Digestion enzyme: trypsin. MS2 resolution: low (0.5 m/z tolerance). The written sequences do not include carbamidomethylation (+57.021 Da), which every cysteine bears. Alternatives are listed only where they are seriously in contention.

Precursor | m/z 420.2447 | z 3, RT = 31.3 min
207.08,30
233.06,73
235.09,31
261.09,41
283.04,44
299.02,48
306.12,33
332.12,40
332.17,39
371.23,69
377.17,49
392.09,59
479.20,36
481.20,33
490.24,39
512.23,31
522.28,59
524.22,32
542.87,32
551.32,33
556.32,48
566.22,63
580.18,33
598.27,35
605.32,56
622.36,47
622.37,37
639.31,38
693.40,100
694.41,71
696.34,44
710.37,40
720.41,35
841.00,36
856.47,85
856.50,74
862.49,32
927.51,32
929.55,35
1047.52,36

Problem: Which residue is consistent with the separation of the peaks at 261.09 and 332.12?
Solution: A gap of 71.03 fits alanine (A), residue mass 71.04.

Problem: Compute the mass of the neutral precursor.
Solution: Taking the proton mass 1.00728 off the m/z and then multiplying by 3 gives 1257.712 Da.

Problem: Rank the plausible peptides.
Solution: FIAAYAAYLKK
Certainty: 0.99

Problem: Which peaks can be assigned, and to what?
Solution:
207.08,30 [none]
233.06,73 [a2]
235.09,31 [none]
261.09,41 [b2]
283.04,44 [none]
299.02,48 [none]
306.12,33 [none]
332.12,40 [b3]
332.17,39 [none]
371.23,69 [none]
377.17,49 [none]
392.09,59 [none]
479.20,36 [none]
481.20,33 [none]
490.24,39 [none]
512.23,31 [none]
522.28,59 [none]
524.22,32 [none]
542.87,32 [none]
551.32,33 [y4]
556.32,48 [y10^2+]
566.22,63 [b5]
580.18,33 [none]
598.27,35 [none]
605.32,56 [none]
622.36,47 [y5]
622.37,37 [none]
639.31,38 [none]
693.40,100 [y6]
694.41,71 [none]
696.34,44 [none]
710.37,40 [none]
720.41,35 [none]
841.00,36 [none]
856.47,85 [y7]
856.50,74 [none]
862.49,32 [none]
927.51,32 [y8]
929.55,35 [none]
1047.52,36 [none]